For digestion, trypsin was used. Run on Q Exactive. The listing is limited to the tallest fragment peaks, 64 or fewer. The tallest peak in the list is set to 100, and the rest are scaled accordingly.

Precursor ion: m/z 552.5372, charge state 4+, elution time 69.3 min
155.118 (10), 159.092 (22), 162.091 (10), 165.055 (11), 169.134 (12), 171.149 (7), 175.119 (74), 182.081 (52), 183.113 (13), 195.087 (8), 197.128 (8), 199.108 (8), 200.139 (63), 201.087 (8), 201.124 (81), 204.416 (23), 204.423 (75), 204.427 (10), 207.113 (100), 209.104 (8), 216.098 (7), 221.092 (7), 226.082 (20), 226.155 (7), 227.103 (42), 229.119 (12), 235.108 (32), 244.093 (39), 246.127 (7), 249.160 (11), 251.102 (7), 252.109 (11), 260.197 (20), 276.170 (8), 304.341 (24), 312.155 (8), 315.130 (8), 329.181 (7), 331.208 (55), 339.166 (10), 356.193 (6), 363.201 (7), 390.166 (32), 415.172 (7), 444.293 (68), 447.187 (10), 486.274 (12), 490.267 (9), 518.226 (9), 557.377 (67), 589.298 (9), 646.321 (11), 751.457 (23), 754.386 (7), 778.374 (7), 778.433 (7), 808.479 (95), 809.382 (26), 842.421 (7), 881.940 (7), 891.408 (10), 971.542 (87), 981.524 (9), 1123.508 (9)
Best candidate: SFKPEYGAENIYGGHLLGVR
Conf.: high
Cleavages seen: 12 of 19 | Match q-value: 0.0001 | Measured neutral mass: 2206.120 Da | Residues the ladder does not order: S1-F2, P4-E5, Y6-G7, A8-N10, G14-H15, G18-V19
Assigned peaks: 175.119 y1 | 195.087 internal-GH | 199.108 internal-PE-CO | 201.087 internal-AE | 207.113 a2 | 216.098 internal-EN-CO | 221.092 internal-YG | 226.082 internal-EN-H2O | 226.155 internal-KP | 227.103 internal-PE | 235.108 b2 | 244.093 internal-EN | 252.109 internal-GGH | 276.170 internal-FK | 315.130 internal-AEN | 331.208 y3 | 363.201 b3 | 390.166 internal-PEY | 415.172 internal-YGGH | 444.293 y4 | 447.187 internal-PEYG | 486.274 y9++ | 518.226 internal-PEYGA | 557.377 y5 | 589.298 b5 | 751.457 y7 | 808.479 y8 | 809.382 b7 | 971.542 y9 | 1123.508 b10